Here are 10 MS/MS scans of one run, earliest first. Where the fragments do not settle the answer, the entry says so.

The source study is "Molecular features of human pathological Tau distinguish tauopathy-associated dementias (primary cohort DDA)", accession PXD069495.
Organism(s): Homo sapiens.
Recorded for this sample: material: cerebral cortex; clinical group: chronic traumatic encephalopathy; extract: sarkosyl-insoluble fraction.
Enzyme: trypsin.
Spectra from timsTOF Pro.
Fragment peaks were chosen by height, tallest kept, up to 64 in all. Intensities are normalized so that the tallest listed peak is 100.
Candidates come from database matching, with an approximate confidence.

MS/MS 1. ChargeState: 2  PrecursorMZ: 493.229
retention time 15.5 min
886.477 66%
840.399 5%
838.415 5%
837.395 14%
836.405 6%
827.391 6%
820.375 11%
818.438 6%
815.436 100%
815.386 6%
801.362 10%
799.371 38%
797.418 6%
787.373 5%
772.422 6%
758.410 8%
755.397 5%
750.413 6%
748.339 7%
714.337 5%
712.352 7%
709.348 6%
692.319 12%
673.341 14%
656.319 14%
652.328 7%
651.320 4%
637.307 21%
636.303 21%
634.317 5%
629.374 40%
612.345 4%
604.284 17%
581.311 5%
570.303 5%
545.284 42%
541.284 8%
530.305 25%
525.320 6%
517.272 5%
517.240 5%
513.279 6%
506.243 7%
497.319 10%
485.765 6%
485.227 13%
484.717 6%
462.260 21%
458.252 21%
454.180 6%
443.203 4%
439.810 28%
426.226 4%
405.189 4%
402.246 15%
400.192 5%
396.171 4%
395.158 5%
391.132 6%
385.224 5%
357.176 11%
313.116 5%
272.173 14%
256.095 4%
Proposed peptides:
* GES(-18.01)GQSWPR (prob. 0.55)
* GE(-18.01)SGQSWPR (prob. 0.20)
Positional isomers that this scan does not fully resolve.
Fragment assignments, taking the likeliest candidate:
  272.173 y2
  458.252 y3
  545.284 y4
  673.341 y5
  799.371 y7
  400.192 y7++
  256.095 b3
  313.116 b4
  656.319 y5-NH3
  712.352 y6-H2O
  357.176 y6-NH3++
  484.717 precursor-NH3++

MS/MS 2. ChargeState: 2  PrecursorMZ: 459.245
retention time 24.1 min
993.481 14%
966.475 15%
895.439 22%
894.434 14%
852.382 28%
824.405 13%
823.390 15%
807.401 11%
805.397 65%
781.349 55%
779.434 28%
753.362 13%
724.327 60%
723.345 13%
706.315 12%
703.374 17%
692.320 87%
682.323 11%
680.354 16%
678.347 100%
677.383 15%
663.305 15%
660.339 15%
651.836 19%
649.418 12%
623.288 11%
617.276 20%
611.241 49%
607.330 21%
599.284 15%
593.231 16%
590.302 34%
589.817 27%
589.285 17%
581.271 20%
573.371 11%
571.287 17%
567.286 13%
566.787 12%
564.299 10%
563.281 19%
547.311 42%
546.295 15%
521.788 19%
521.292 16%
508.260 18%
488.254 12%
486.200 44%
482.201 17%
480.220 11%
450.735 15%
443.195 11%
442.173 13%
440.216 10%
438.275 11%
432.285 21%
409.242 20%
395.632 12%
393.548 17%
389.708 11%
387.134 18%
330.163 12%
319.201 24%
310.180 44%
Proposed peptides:
* (-18.01)-EKMDLTAK (prob. 0.55)
Fragment assignments:
  319.201 y3
  432.285 y4
  547.311 y5
  678.347 y6
  486.200 b4
  599.284 b5
  660.339 y6-H2O
  581.271 b5-H2O
  682.323 b6-H2O
  753.362 b7-H2O
  571.287 a5
  450.735 precursor-NH3++
  330.163 int DLT
  488.254 int KMDL

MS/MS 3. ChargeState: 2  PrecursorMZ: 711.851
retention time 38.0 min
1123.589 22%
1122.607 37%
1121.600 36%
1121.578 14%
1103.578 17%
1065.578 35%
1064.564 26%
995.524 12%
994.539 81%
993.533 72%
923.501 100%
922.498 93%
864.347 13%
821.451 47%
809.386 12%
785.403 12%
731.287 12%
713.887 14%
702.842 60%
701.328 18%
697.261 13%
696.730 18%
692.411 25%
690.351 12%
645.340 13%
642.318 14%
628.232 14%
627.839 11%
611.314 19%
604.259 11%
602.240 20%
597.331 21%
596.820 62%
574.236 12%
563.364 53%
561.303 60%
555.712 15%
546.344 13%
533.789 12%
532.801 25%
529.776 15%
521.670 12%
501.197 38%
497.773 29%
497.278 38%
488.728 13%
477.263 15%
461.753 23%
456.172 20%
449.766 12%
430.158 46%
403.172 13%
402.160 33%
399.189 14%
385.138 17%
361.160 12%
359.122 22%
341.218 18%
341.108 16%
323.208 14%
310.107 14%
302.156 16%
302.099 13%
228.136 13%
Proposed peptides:
* DN(+0.98)AGAATEEFIKR (prob. 0.98)
Fragment assignments:
  563.364 y4
  692.411 y5
  821.451 y6
  922.498 y7
  461.753 y7++
  993.533 y8
  497.278 y8++
  1064.564 y9
  1121.600 y10
  561.303 y10++
  596.820 y11++
  302.099 b3
  359.122 b4
  430.158 b5
  501.197 b6
  602.240 b7
  731.287 b8
  546.344 y4-NH3
  1103.578 y10-H2O
  645.340 y12-H2O++
  341.108 b4-H2O
  402.160 a5
  702.842 precursor-H2O++
  923.501 y7 isotope
  994.539 y8 isotope
  1122.607 y10 isotope

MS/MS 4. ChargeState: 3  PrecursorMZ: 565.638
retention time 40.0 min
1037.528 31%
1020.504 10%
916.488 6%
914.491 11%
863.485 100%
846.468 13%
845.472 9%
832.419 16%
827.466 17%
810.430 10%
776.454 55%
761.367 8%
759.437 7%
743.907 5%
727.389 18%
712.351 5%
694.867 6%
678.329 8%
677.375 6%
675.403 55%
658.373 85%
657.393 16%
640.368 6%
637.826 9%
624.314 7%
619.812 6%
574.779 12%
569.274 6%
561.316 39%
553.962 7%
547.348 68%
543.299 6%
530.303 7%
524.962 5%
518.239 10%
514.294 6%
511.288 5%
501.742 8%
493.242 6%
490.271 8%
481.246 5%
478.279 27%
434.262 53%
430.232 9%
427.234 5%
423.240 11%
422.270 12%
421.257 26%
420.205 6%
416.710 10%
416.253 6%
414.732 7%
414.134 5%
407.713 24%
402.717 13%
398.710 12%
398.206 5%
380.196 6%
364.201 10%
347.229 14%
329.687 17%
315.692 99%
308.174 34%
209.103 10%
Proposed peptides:
* AHVIGT(-18.01)PC(+71.04)STQISSLK (prob. 0.90)
Fragment assignments:
  347.229 y3
  434.262 y4
  547.348 y5
  675.403 y6
  776.454 y7
  863.485 y8
  1037.528 y9
  637.826 y12++
  743.907 y14++
  209.103 b2
  308.174 b3
  421.257 b4
  478.279 b5
  561.316 b6
  658.373 b7
  329.687 b7++
  832.419 b8
  416.710 b8++
  1020.504 b10
  574.779 b11++
  416.253 y4-H2O
  657.393 y6-H2O
  759.437 y7-NH3
  845.472 y8-H2O
  846.468 y8-NH3
  423.240 y8-H2O++
  543.299 b6-H2O
  640.368 b7-H2O
  501.742 b10-H2O++
  430.232 int STQI

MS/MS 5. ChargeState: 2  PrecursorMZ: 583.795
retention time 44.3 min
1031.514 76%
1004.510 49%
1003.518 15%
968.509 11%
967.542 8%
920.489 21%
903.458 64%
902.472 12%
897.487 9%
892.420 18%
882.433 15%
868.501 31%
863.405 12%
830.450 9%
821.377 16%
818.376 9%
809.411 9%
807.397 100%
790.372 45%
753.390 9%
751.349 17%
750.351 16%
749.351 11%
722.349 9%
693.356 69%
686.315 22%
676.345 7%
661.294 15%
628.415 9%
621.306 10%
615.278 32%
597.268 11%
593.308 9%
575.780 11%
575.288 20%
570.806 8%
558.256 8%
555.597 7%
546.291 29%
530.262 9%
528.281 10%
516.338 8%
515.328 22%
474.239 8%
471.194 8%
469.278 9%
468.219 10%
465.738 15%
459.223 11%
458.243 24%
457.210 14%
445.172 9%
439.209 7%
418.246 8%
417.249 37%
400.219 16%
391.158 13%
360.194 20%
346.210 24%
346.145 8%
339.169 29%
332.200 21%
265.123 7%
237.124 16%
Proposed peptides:
* YT(-18.01)LNFEAAQK (prob. 0.90)
Fragment assignments:
  346.210 y3
  417.249 y4
  546.291 y5
  693.356 y6
  807.397 y7
  920.489 y8
  1003.518 y9
  360.194 b3
  474.239 b4
  621.306 b5
  750.351 b6
  821.377 b7
  892.420 b8
  400.219 y4-NH3
  528.281 y5-H2O
  790.372 y7-NH3
  902.472 y8-H2O
  903.458 y8-NH3
  457.210 b4-NH3
  332.200 a3
  593.308 a5
  722.349 a6
  575.288 precursor-NH3++
  458.243 int T(-18.01)LNF

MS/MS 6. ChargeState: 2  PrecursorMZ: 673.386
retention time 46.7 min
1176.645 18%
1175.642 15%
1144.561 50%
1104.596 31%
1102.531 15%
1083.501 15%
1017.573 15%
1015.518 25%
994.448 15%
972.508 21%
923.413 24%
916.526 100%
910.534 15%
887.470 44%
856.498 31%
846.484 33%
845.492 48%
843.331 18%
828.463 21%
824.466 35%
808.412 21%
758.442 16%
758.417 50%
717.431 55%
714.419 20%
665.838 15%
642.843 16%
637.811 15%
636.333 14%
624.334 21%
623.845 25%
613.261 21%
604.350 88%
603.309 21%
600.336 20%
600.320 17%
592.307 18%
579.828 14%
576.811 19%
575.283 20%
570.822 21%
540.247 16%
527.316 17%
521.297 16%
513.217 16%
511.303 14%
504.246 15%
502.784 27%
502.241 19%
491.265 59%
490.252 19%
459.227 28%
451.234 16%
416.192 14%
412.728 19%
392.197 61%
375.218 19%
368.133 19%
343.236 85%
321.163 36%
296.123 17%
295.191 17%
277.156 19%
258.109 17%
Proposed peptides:
* VAASTAQLLVAC(+71.04)K (prob. 0.99)
Fragment assignments:
  321.163 y2
  392.197 y3
  491.265 y4
  604.350 y5
  717.431 y6
  845.492 y7
  916.526 y8
  1017.573 y9
  1104.596 y10
  1175.642 y11
  623.845 y12++
  828.463 y7-NH3
  1176.645 y11 isotope

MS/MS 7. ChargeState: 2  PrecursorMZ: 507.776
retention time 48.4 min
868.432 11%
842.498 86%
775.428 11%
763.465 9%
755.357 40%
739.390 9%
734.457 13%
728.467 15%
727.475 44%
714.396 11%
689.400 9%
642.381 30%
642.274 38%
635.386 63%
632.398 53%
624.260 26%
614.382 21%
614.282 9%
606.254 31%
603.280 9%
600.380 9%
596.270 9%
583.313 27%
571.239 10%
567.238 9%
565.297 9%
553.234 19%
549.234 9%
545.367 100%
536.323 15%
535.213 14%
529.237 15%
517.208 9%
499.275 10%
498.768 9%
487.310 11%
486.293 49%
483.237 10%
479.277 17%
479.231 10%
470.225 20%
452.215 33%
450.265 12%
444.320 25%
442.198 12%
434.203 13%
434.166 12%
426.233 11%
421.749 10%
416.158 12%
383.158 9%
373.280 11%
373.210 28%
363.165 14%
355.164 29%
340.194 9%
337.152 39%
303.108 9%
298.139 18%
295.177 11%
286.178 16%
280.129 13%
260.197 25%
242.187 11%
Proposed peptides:
* GDD(-18.01)LSTAILK (prob. 0.45)
* GDDLS(-18.01)TAILK (prob. 0.10)
Positional isomers that this scan does not fully resolve.
Fragment assignments, taking the likeliest candidate:
  260.197 y2
  373.280 y3
  444.320 y4
  545.367 y5
  632.398 y6
  842.498 y8
  421.749 y8++
  383.158 b4
  571.239 b6
  642.274 b7
  755.357 b8
  868.432 b9
  242.187 y2-H2O
  614.382 y6-H2O
  727.475 y7-H2O
  728.467 y7-NH3
  553.234 b6-H2O
  624.260 b7-H2O
  355.164 a4
  614.282 a7
  498.768 precursor-H2O++
  280.129 int D(-18.01)LS-H2O
  286.178 int TAI
  298.139 int D(-18.01)LS
  373.210 int LSTA

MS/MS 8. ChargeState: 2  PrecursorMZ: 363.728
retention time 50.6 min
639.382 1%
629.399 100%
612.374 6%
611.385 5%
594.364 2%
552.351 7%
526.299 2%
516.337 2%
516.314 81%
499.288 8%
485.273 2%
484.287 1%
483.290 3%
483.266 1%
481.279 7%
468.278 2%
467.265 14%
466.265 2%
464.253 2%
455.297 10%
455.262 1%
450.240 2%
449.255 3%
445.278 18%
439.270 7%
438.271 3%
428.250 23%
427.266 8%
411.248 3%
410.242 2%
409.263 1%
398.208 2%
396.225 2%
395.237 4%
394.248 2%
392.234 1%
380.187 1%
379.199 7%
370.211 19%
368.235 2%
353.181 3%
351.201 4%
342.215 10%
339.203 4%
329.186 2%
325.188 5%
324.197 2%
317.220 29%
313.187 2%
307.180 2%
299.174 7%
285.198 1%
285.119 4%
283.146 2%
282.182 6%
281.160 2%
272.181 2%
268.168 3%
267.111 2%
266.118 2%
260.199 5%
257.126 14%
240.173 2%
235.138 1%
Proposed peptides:
* PLAQGIK (prob. 0.99)
Fragment assignments:
  260.199 y2
  317.220 y3
  445.278 y4
  516.314 y5
  629.399 y6
  282.182 b3
  410.242 b4
  467.265 b5
  427.266 y4-H2O
  428.250 y4-NH3
  499.288 y5-NH3
  612.374 y6-NH3
  392.234 b4-H2O
  449.255 b5-H2O
  450.240 b5-NH3
  439.270 a5
  257.126 int AQG
  299.174 int QGI
  313.187 int LAQ
  370.211 int LAQG

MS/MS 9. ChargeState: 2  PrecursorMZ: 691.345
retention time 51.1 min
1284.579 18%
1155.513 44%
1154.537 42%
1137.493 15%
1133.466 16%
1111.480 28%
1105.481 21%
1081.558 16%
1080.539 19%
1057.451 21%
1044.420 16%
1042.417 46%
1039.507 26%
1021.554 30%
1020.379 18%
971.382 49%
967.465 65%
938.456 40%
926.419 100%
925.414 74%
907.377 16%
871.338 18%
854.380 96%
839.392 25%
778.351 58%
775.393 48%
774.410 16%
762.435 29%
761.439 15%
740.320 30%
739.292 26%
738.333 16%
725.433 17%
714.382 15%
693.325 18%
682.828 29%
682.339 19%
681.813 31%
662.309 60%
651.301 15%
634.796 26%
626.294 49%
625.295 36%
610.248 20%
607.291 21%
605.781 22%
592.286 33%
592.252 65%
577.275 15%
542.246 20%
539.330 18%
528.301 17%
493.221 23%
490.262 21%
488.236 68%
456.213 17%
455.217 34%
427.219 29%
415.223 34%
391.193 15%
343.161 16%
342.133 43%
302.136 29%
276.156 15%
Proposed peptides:
* SDVIIYVGC(+71.04)GER (prob. 0.70)
Fragment assignments:
  592.252 y5
  854.380 y7
  967.465 y8
  1080.539 y9
  302.136 b3
  415.223 b4
  528.301 b5
  682.339 precursor-H2O++
  682.828 precursor-NH3++

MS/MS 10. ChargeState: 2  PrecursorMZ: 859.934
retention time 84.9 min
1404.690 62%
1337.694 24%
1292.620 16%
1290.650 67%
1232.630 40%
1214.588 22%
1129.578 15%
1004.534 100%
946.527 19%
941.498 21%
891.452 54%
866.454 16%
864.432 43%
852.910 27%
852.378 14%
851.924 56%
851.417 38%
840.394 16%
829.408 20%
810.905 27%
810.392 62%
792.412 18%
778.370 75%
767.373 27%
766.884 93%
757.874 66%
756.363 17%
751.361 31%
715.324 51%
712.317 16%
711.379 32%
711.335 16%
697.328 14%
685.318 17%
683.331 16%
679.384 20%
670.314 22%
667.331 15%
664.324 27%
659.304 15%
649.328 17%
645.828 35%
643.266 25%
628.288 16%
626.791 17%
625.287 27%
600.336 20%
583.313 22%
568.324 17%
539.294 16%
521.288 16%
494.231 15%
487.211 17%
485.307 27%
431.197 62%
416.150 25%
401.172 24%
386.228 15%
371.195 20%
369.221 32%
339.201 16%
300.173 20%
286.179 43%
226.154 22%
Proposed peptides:
* VSQN(+0.98)GDILIEEMIEK (prob. 0.85)
Fragment assignments:
  649.328 y5
  778.370 y6
  891.452 y7
  1004.534 y8
  1232.630 y10
  1404.690 y12
  766.884 y13++
  810.392 y14++
  487.211 b5
  715.324 b7
  941.498 b9
  757.874 y13-H2O++
  697.328 b7-H2O
  851.417 precursor-NH3++
  851.924 precursor-NH3++ isotope